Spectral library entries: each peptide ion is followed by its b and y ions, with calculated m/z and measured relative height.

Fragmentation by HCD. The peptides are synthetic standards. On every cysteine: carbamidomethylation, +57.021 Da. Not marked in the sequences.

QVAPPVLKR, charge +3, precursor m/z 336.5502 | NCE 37
175.1190[47] y1 / 228.1343[2] b2 / 299.1714[5] b3 / 303.2139[15] y2 / 306.7132[27] y5(2+) / 355.2396[18] y6(2+) / 396.2242[2] b4 / 416.2980[50] y3 /
515.3664[30] y4 / 612.4191[100] y5 / 709.4719[5] y6

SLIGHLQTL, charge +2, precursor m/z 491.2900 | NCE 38
132.1019[67] y1 / 201.1234[100] b2 / 233.1496[69] y2 / 314.2074[4] b3 / 371.2289[2] b4 / 508.2878[51] b5 / 611.3511[16] y5 / 621.3719[35] b6 /
668.3726[19] y6 / 749.4304[18] b7 / 781.4567[25] y7 / 850.4781[3] b8

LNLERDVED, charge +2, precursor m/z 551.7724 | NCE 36
134.0448[35] y1 / 228.1343[60] b2 / 263.0874[4] y2 / 341.2183[4] b3 / 371.1981[4] b6(2+) / 626.3621[3] b5 / 633.2839[23] y5 / 741.3890[51] b6 /
762.3264[44] y6 / 840.4574[14] b7 / 875.4105[100] y7 / 969.5000[8] b8 / 989.4534[64] y8

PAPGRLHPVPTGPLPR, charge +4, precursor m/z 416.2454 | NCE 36
169.0972[48] b2 / 175.1190[44] y1 / 240.1399[1] b5(2+) / 241.6579[20] y4(2+) / 243.8100[1] b7(3+) / 266.1499[1] b3 / 270.1686[2] y5(2+) / 272.1717[95] y2 /
276.1609[1] b8(3+) / 365.2114[94] b7(2+) / 369.2189[12] y7(2+) / 385.2558[36] y3 / 395.2364[2] y11(3+) / 413.7378[46] b8(2+) / 463.2720[24] b9(2+) / 464.2700[4] b14(3+) /
479.2725[9] b5 / 482.3085[61] y4 / 522.3072[7] y15(3+) / 539.3300[100] y5 / 562.3222[28] b11(2+) / 592.3566[8] b6 / 640.3777[55] y6 / 729.4155[93] b7 /
737.4304[42] y7 / 925.5366[10] b9